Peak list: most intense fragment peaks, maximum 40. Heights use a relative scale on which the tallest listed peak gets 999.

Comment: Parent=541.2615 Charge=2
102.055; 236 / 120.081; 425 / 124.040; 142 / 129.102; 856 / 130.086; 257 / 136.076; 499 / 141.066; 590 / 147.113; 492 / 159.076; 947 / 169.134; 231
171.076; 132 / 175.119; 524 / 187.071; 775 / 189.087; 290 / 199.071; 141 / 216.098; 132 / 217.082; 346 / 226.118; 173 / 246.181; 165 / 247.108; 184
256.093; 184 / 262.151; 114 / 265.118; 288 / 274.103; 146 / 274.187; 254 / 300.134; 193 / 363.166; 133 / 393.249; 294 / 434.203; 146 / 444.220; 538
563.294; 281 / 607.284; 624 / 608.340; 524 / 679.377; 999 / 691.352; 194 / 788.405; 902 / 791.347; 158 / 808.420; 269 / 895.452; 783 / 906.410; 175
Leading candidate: GESEASQFVK (very strong)
Mods: none
Error: -0.3 ppm
Share of listed intensity explained: 58%
Backbone bonds with an ion: 7 of 9
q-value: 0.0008
Neutral mass: 1080.508 Da
Residues whose order the peaks leave open: G1-E2, S6-Q7
What each peak is: 102.055 (imm. E), 120.081 (imm. F), 129.102 (y1-H2O), 130.086 (y1-NH3), 147.113 (y1), 159.076 (a2), 187.071 (b2), 189.087 (int ES-CO), 199.071 (int ES-H2O), 216.098 (int SQ), 217.082 (int ES), 246.181 (y2), 256.093 (b3-H2O), 274.103 (b3), 363.166 (int SQF), 393.249 (y3), 434.203 (int ASQF), 608.340 (y5), 679.377 (y6), 808.420 (y7), 895.452 (y8)

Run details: The biological material was derived from Nicotiana benthamiana. The sample: material: leaf; extract: streptavidin-enriched biotinylated proteins; treatment: biotin labelling; method: Q Exactive HF, top7; pooled peak list. enzyme=trypsin. Note that fragments of known charge are reported as if singly charged.